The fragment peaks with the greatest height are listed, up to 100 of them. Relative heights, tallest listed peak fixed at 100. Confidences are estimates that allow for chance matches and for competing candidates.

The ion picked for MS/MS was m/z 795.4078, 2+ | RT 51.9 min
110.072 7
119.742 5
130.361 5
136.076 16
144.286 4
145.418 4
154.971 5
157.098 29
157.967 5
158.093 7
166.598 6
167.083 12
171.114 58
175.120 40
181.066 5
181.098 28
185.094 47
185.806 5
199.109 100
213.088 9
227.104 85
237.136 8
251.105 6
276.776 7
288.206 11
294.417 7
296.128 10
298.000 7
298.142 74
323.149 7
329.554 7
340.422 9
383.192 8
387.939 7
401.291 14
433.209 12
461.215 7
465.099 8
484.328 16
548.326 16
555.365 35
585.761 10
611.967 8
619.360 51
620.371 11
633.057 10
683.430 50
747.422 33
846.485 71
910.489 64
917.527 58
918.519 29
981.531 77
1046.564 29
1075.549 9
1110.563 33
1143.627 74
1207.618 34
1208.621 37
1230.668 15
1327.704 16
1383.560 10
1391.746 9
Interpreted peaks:
136.076  Imm-Y
158.093  y1-NH3
171.114  a2
175.120  y1
181.098  b2-H2O
199.109  b2
288.206  y2
298.142  PEA internal
383.192  b4
401.291  y3
484.328  y4-CH4SO
548.326  y4
555.365  y5-CH4SO
619.360  y5
747.422  y6
846.485  y7-CH4SO
910.489  y7
917.527  y8-CH4SO
981.531  y8
1046.564  y9-CH4SO
1110.563  y9
1143.627  y10-CH4SO
1207.618  y10
1208.621  y10 13C
1327.704  y12-CH4SO
Sequence: PTPSPEAYQAM[Oxidation]LLR
Est. probability: 99%
Mods: oxidation on M11
Calculated monoisotopic mass: 1588.7919 Da
Bonds covered: 11 of 13
Residues the ladder does not order: P1-T2, P3-S4

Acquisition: The sample was sourced from Homo sapiens. Fragmentation used: HCD.